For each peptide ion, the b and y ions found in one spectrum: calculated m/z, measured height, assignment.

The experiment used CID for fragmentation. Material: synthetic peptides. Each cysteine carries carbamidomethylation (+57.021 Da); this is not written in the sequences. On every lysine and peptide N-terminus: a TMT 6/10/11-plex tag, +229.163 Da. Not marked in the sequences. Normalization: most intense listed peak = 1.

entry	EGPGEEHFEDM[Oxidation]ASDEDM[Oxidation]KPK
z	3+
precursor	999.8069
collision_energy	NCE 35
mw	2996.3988
|peak_mz|Rel. Int.|annotation|
|---|---|---|
|473.328|0.600|y2|
|489.315|1.000|y4(2+)|
|611.349|0.600|y6(2+)|
|699.351|0.400|b5|
|821.415|0.600|y10(2+)|
|828.394|0.400|b6|
|953.386|0.200|b15(2+)|
|1085.513|0.200|y14(2+)|
|1263.046|0.400|b18(2+)|
|1356.591|1.000|b10|

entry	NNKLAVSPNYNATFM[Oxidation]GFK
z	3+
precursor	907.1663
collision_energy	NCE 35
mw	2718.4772
|peak_mz|Rel. Int.|annotation|
|---|---|---|
|376.276|0.038|y1|
|458.256|1.000|b2|
|580.366|0.058|y3|
|580.802|0.346|y8(2+)|
|780.451|0.038|b10(2+)|
|811.398|0.192|y12(2+)|
|815.514|0.038|b3|
|872.991|0.173|b12(2+)|
|874.469|0.404|y5|
|923.515|0.231|b13(2+)|
|928.598|0.058|b4|
|975.517|0.250|y6|
|997.049|0.077|b14(2+)|
|999.635|0.096|b5|
|1046.554|0.115|y7|
|1070.567|0.192|b15(2+)|
|1098.703|0.327|b6|
|1131.621|0.019|y16(2+)|
|1160.597|0.115|y8|
|1172.612|0.115|b17(2+)|
|1185.736|0.308|b7|
|1282.788|0.154|b8|
|1323.661|0.038|y9|
|1396.831|0.019|b9|
|1437.703|0.019|y10|
|1534.756|0.096|y11|
|1559.895|0.038|b10|
|1621.788|0.077|y12|

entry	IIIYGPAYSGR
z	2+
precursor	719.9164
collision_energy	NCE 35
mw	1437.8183
|peak_mz|Rel. Int.|annotation|
|---|---|---|
|319.172|0.020|y3|
|343.254|0.580|b1|
|456.338|0.670|b2|
|482.236|0.040|y4|
|492.251|0.010|y9(2+)|
|553.273|0.020|y5|
|569.422|0.640|b3|
|650.326|0.180|y6|
|707.347|0.510|y7|
|732.486|0.270|b4|
|789.507|0.310|b5|
|870.410|0.690|y8|
|957.597|0.200|b7|
|983.495|0.710|y9|
|1096.579|1.000|y10|
|1120.660|0.110|b8|
|1207.692|0.030|b9|
|1264.714|0.060|b10|